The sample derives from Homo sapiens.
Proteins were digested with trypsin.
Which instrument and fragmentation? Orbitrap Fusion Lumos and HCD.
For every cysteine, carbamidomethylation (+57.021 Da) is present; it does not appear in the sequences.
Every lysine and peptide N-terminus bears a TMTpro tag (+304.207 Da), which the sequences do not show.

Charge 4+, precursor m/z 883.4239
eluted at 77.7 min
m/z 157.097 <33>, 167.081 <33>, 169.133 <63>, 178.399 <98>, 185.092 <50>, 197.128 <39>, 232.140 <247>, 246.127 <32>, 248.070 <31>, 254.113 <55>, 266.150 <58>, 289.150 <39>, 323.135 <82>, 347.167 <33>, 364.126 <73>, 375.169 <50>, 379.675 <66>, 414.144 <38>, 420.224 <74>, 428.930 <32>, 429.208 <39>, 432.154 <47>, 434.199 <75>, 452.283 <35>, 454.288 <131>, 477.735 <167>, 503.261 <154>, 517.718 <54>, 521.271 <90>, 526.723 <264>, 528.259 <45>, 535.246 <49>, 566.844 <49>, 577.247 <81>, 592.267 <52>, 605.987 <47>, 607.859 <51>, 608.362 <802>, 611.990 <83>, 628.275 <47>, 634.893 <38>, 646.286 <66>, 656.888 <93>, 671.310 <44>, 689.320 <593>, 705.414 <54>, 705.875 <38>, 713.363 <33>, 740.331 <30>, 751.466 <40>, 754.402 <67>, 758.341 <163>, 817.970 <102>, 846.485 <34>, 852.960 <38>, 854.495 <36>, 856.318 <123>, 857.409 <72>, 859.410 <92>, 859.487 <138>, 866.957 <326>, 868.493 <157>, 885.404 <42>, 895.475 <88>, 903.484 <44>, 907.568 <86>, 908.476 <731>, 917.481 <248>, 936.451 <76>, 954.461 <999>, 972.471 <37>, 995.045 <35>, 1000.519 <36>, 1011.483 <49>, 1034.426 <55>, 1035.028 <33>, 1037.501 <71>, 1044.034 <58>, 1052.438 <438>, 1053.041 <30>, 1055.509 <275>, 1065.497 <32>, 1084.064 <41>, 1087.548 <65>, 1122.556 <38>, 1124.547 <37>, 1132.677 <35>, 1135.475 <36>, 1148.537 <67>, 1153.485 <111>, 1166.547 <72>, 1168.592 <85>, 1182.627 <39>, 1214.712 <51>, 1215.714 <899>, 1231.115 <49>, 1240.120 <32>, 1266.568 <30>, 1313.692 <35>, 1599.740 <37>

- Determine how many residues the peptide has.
  It contains 29 residues.

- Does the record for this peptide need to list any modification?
  Yes; phosphorylation on T8 and phosphorylation on S22.

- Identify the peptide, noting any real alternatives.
  FSVIRPQT[+79.9663]PPPQTPSSCLTPVS[+79.9663]PGTSDGR [0.99]

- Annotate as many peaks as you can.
  y10-H3PO4 (954.461), b8-H3PO4 (1215.714), b8-H3PO4++ (608.362), b13-H2O++ (908.476), y7 (689.320), y10 (1052.438), b12++ (866.957), y11-H3PO4 (1055.509), y10++ (526.723), b13++ (917.481), y2 (232.140), y10-H3PO4++ (477.735), y8-H3PO4 (758.341), b13-H3PO4++ (868.493), b5++ (454.288), y8 (856.318), y11 (1153.485), b12-H3PO4++ (817.970), b9-H3PO4++ (656.888), internal-PPPQT (521.271), b5 (907.568), y12-H3PO4 (1168.592), y11++ (577.247), y4 (434.199), internal-PPPQ (420.224), internal-PVS[+79.9663] (364.126), y9-H3PO4 (857.409), b10++ (754.402), y8-H3PO4++ (379.675), internal-PSSCLT (646.286), internal-PV-CO (169.133), b16-H2O++ (1044.034), y10-H2O (1034.426), b10-H3PO4++ (705.414), y10-H2O++ (517.718), y6 (592.267), internal-PS (185.092), internal-CLT (375.169), b19-H2O++ (1231.115), b7++ (566.844), y5 (535.246), internal-PSSC (432.154), y11-H3PO4++ (528.259), y7-H2O (671.310), b17-H3PO4++ (1084.064), b4 (751.466), y9-H3PO4++ (429.208), internal-PV (197.128), b9++ (705.875), b17-NH3++ (1124.547), y16-H3PO4 (1599.740), b15-H2O++ (1000.519), y11-H2O (1135.475), b8 (1313.692), b7 (1132.677), b1 (452.283), y3 (347.167), internal-PS-CO (157.097), internal-PS-H2O (167.081), b19++ (1240.120), internal-SC (248.070), y12 (1266.568), b16++ (1053.041)

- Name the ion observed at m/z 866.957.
  The peak at m/z 866.957 is the ion b12++, which here means the first 12 residues (FSVIRPQTPPPQ), charge 2+.

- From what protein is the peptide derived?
  Structure-specific endonuclease subunit SLX4 (SLX4, Q8IY92), residues 1308 to 1336.

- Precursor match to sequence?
  Computed m/z 883.4232, giving +0.8 ppm error.

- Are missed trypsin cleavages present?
  The peptide contains none.